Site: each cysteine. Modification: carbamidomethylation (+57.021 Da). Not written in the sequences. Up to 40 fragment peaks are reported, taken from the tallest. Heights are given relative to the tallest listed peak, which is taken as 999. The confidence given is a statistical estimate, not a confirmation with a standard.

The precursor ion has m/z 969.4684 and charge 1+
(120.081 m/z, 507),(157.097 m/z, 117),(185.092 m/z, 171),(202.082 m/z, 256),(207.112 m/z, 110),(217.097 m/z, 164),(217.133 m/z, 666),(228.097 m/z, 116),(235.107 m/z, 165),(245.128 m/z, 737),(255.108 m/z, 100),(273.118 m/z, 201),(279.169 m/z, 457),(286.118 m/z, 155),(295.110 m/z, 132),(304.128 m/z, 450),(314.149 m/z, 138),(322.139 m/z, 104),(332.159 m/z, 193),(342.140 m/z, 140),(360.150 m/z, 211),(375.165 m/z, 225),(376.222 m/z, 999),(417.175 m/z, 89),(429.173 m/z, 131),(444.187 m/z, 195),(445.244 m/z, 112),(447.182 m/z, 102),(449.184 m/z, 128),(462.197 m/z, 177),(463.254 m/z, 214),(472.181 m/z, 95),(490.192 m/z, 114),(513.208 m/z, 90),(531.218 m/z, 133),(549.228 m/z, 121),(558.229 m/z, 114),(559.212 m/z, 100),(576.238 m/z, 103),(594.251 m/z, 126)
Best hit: FSSANSPFL
P(correct): 99%
Next best: none
Precursor mass error: +0.8 ppm
Matched intensity: 47%
Bond coverage: 5 of 8
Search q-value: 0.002
Order not shown by the fragments: F1-S2, A4-N5, F8-L9
Fragment annotation: 120.081 -> imm. F; 207.112 -> a(2); 235.107 -> b(2); 255.108 -> internal SAN-H2O; 273.118 -> internal SAN; 279.169 -> y(2); 314.149 -> internal SPF-H2O; 322.139 -> b(3); 332.159 -> internal SPF; 360.150 -> internal SSAN; 375.165 -> b(4)-H2O; 376.222 -> y(3); 445.244 -> y(4)-H2O; 463.254 -> y(4); 490.192 -> b(5)-NH3; 576.238 -> b(6)-H2O; 594.251 -> b(6)

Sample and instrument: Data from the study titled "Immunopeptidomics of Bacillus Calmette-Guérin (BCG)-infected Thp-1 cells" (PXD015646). Recorded for this sample: organism: Homo sapiens infected with Mycobacterium bovis BCG; strain: THP-1; material: macrophage-like cells (PMA-differentiated); treatment: infection with BCG-GFP; extract: HLA class I-bound peptides (W6/32 immunoprecipitation); fraction: pooled even HPLC fractions. Protease treatment was omitted before the peptides were measured. Instrument used: Orbitrap Fusion Lumos.